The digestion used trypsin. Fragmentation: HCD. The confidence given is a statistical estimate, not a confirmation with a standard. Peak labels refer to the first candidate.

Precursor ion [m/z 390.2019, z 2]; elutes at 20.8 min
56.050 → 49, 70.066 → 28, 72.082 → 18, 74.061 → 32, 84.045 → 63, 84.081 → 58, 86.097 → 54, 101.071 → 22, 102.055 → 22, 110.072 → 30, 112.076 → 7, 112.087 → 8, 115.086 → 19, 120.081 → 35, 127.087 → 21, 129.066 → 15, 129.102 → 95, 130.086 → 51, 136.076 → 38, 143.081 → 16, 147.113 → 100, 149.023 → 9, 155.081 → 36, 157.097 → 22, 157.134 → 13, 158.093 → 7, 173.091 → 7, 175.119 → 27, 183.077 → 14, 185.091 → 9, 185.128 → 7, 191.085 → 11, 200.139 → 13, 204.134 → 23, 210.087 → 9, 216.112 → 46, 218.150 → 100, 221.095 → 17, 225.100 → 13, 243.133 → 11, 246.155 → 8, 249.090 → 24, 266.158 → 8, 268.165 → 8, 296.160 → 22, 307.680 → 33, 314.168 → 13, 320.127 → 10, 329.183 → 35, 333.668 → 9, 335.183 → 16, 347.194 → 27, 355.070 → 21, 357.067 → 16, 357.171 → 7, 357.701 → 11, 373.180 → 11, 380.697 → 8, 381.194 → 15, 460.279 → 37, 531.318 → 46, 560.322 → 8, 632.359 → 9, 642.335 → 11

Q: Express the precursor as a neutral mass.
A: The m/z less the proton mass (1.00728), all multiplied by 2, is 778.389 Da.

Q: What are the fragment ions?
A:
74.061 immonium T
84.045 immonium E-H2O
84.081 immonium K-NH3
86.097 immonium L/I
102.055 immonium E
129.102 y1-H2O
130.086 y1-NH3
147.113 y1
185.091 b2-CH4SO
200.139 y2-H2O
218.150 y2
221.095 a2
249.090 b2
266.158 y5²⁺
307.680 y6-H2O²⁺
320.127 b3
329.183 y3-H2O
347.194 y3
381.194 prec-H2O²⁺
460.279 y4
531.318 y5
632.359 y6

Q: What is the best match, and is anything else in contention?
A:
- M[+15.9949]TALEAK (prob. 99%)